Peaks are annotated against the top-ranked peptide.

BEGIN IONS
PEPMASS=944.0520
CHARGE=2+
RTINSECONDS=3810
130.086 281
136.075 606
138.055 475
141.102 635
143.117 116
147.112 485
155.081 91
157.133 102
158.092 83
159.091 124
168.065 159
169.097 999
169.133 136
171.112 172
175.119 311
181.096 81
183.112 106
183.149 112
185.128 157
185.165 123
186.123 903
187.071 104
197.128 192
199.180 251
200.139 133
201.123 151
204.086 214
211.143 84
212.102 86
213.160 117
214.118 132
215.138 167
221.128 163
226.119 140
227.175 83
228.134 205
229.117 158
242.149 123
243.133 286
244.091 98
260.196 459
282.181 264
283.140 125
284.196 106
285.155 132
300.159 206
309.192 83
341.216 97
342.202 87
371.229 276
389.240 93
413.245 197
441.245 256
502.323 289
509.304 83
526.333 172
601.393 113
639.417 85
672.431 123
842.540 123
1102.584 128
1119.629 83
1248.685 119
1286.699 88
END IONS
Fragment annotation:
m/z 147.11: y1
m/z 260.20: y2
m/z 389.24: y3
m/z 502.32: y4
m/z 601.39: y5
m/z 672.43: y6
m/z 842.54: y8
m/z 1119.63: y10
m/z 1248.69: y11
m/z 171.11: b1
m/z 284.20: b2
m/z 526.33: b4
m/z 639.42: b5
m/z 1102.58: b9
m/z 1286.70: b11
m/z 130.09: y1-NH3
m/z 371.23: y3-H2O
m/z 509.30: b4-NH3
m/z 143.12: a1
m/z 242.15: internal-GLA
m/z 341.22: internal-GLAV
m/z 342.20: internal-VLE
m/z 136.08: immonium Y
Possible identities:
- (+57.02)-LLKNIENYGLAVLEIK: 70%
- LLK(+57.02)NIENYGLAVLEIK: 15%
- something else: 15%

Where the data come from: Enzymatic digestion was performed using trypsin. For these spectra the fragmentation method was HCD.